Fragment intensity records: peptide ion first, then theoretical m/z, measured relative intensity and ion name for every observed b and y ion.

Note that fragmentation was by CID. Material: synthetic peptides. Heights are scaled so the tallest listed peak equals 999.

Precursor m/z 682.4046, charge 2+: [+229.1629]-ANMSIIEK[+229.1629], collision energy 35
301.207 [270] b1; 376.276 [939] y1; 415.250 [460] b2; 505.318 [709] y2; 546.291 [450] b3
618.402 [999] y3; 633.323 [709] b4; 731.486 [430] y4; 746.407 [729] b5; 818.518 [839] y5
859.491 [649] b6; 949.559 [350] y6; 988.534 [829] b7; 1063.602 [579] y7

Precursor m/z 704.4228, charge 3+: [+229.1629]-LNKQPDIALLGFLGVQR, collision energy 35
230.137 [90] y4 2+; 286.679 [10] y5 2+; 293.200 [10] b3 2+; 303.178 [30] y2; 343.254 [40] b1
357.229 [20] b4 2+; 388.724 [10] y7 2+; 402.246 [90] y3; 445.266 [20] y8 2+; 457.297 [20] b2
459.267 [519] y4; 463.269 [40] b6 2+; 501.808 [20] y9 2+; 519.811 [60] b7 2+; 537.327 [20] y10 2+
555.329 [190] b8 2+; 572.352 [220] y5; 585.392 [60] b3; 593.869 [40] y11 2+; 611.871 [470] b9 2+
651.382 [80] y12 2+; 668.414 [829] b10 2+; 696.924 [30] b11 2+; 713.451 [120] b4; 719.420 [240] y6
763.938 [50] y14 2+; 770.458 [380] b12 2+; 776.441 [999] y7; 810.503 [20] b5; 827.000 [529] b13 2+
827.986 [300] y15 2+; 855.511 [200] b14 2+; 885.007 [80] y16 2+; 889.525 [320] y8; 905.045 [50] b15 2+
925.530 [30] b6; 969.075 [50] b16 2+; 1002.609 [120] y9; 1038.615 [30] b7; 1073.647 [160] y10
1109.652 [30] b8; 1186.731 [20] y11; 1222.736 [10] b9

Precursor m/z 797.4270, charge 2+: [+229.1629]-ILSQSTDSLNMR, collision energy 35
306.159 [20] y2; 343.254 [250] b1; 420.202 [20] y3; 456.338 [200] b2; 533.286 [20] y4
543.370 [100] b3; 620.318 [999] y5; 671.429 [120] b4; 735.345 [50] y6; 758.461 [80] b5
836.393 [60] y7; 859.509 [50] b6; 923.425 [150] y8; 974.536 [799] b7; 1051.484 [70] y9
1061.568 [80] b8; 1138.516 [320] y10; 1174.652 [50] b9; 1251.600 [390] y11; 1288.695 [70] b10
1419.735 [50] b11

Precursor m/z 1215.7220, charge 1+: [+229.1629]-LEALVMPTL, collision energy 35
472.297 [80] b2; 543.334 [110] b3; 656.418 [280] b4; 755.486 [709] b5; 873.475 [50] y8
886.527 [999] b6; 983.580 [40] b7; 1084.627 [170] b8

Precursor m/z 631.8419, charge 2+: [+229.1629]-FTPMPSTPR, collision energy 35
230.629 [338] y4 2+; 272.172 [67] y2; 344.676 [13] y6 2+; 373.219 [27] y3; 377.239 [500] b1
443.726 [13] y8 2+; 460.251 [67] y4; 478.286 [513] b2; 557.304 [243] y5; 575.339 [27] b3
688.345 [40] y6; 706.380 [526] b4; 785.397 [999] y7; 803.432 [13] b5; 886.445 [554] y8
890.464 [108] b6; 991.512 [297] b7; 1088.565 [54] b8

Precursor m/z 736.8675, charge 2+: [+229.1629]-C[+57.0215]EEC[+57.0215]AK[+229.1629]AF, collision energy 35
390.201 [80] b1; 519.243 [150] b2; 594.381 [90] y3; 618.810 [999] b6 2+; 648.286 [190] b3
654.328 [679] b7 2+; 665.418 [100] y4; 808.317 [90] b4; 825.449 [190] y5; 879.354 [90] b5
954.492 [170] y6; 1083.534 [150] y7

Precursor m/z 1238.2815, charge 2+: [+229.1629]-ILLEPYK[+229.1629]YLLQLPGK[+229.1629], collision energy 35
376.276 [90] y1; 433.297 [30] y2; 456.338 [150] b2; 530.350 [999] y3; 569.422 [190] b3
643.434 [290] y4; 658.423 [20] b7 2+; 698.465 [470] b4; 739.955 [40] b8 2+; 759.495 [50] y9 2+
771.493 [130] y5; 795.518 [40] b5; 796.497 [90] b9 2+; 841.026 [20] y10 2+; 853.039 [80] b10 2+
884.577 [180] y6; 889.553 [549] y11 2+; 917.068 [250] b11 2+; 954.074 [90] y12 2+; 958.581 [50] b6
973.610 [290] b12 2+; 997.661 [120] y7; 1010.616 [80] y13 2+; 1022.137 [20] b13 2+; 1050.647 [20] b14 2+
1067.158 [180] y14 2+; 1160.724 [300] y8; 1315.839 [190] b7; 1478.902 [160] b8; 1517.982 [50] y9
1591.986 [250] b9; 1681.045 [20] y10; 1705.070 [320] b10; 1778.098 [569] y11; 1833.129 [500] b11
1907.141 [90] y12; 1946.213 [729] b12

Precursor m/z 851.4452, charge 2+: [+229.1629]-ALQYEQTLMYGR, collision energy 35
301.207 [480] b1; 395.204 [150] y3; 414.291 [500] b2; 526.244 [200] y4; 542.350 [849] b3
639.328 [220] y5; 644.803 [20] y10 2+; 705.413 [360] b4; 740.376 [250] y6; 834.456 [919] b5
868.435 [679] y7; 962.514 [360] b6; 997.477 [420] y8; 1063.562 [420] b7; 1160.541 [999] y9
1176.646 [350] b8; 1288.599 [549] y10; 1307.687 [440] b9; 1401.683 [609] y11; 1470.750 [110] b10
1527.771 [160] b11

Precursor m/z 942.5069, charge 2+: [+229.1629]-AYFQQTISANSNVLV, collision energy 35
301.207 [62] b1; 531.314 [31] y5; 611.339 [281] b3; 645.357 [62] y6; 716.394 [31] y7
739.398 [62] b4; 803.426 [437] y8; 867.456 [156] b5; 916.510 [62] y9; 968.504 [62] b6
1017.557 [31] y10; 1081.588 [999] b7; 1168.620 [94] b8; 1239.657 [187] b9; 1353.700 [62] b10

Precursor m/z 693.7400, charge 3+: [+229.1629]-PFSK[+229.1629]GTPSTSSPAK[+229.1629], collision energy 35
272.686 [20] y3 2+; 376.276 [170] y1; 447.313 [60] y2; 459.794 [130] b4 2+; 474.291 [70] b2
488.305 [110] b5 2+; 502.285 [40] y8 2+; 538.829 [999] b6 2+; 544.366 [569] y3; 552.809 [10] y9 2+
561.323 [50] b3; 581.319 [30] y10 2+; 587.355 [30] b7 2+; 630.871 [130] b8 2+; 631.398 [320] y4
681.395 [420] b9 2+; 718.430 [190] y5; 724.911 [280] b10 2+; 759.948 [210] y11 2+; 768.427 [519] b11 2+
803.464 [150] y12 2+; 816.953 [30] b12 2+; 819.477 [110] y6; 852.472 [110] b13 2+; 876.998 [40] y13 2+
906.509 [40] y7; 918.581 [30] b4; 975.603 [20] b5; 1003.562 [440] y8; 1076.651 [80] b6
1104.610 [20] y9; 1161.631 [50] y10; 1361.783 [10] b9; 1535.847 [20] b11

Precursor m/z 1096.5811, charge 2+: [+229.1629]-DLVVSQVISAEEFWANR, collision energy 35
345.197 [166] b1; 360.199 [33] y3; 458.281 [233] b2; 546.278 [100] y4; 557.350 [866] b3
656.418 [333] b4; 661.330 [33] y11 2+; 693.347 [333] y5; 725.360 [100] y12 2+; 743.450 [233] b5
768.876 [166] y13 2+; 822.389 [133] y6; 867.944 [166] y15 2+; 871.509 [200] b6; 924.486 [100] y16 2+
970.577 [599] b7; 1022.469 [166] y8; 1083.661 [466] b8; 1109.501 [300] y9; 1170.693 [166] b9
1222.585 [999] y10; 1241.730 [100] b10; 1321.654 [366] y11; 1370.773 [100] b11; 1449.712 [366] y12
1499.815 [100] b12; 1536.744 [932] y13; 1635.812 [866] y14; 1646.884 [233] b13; 1734.881 [200] y15
1832.963 [166] b14; 1847.965 [233] y16; 1904.000 [67] b15